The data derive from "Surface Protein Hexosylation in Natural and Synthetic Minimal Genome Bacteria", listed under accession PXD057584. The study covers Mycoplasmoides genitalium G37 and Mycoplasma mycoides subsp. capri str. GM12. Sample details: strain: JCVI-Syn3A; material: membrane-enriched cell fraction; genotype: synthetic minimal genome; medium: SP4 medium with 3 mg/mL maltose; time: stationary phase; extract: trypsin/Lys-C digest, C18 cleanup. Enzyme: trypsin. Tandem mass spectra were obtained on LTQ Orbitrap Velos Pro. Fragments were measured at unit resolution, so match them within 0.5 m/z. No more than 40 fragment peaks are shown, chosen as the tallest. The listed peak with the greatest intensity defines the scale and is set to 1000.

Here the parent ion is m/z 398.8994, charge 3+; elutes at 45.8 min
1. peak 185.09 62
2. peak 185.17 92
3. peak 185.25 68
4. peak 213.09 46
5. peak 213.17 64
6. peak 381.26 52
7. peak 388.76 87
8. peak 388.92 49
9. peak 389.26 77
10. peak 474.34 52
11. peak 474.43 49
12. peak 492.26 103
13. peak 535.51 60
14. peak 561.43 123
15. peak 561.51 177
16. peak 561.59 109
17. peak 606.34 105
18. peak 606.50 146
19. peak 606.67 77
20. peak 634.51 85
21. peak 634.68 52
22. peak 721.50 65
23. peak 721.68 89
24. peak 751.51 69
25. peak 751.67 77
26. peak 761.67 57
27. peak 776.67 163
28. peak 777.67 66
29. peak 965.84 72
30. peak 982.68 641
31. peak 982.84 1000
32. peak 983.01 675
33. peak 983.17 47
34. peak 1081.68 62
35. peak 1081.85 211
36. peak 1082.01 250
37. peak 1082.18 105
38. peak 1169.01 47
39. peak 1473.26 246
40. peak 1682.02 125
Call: LVNHAVSLVDK (prob. 0.95)
Mods: none
Calculated mass: 1193.6768 Da
Intensity explained: 35%
Bond coverage: 5 of 10
Annotated peaks: a(2) (185.25), b(2) (213.17), y(4) (474.34), y(9)^2 (492.26), b(5) (535.51), y(5) (561.51), b(6) (634.51), b(7) (721.68), y(9)-NH3 (965.84), y(9) (982.84), y(10) (1082.01)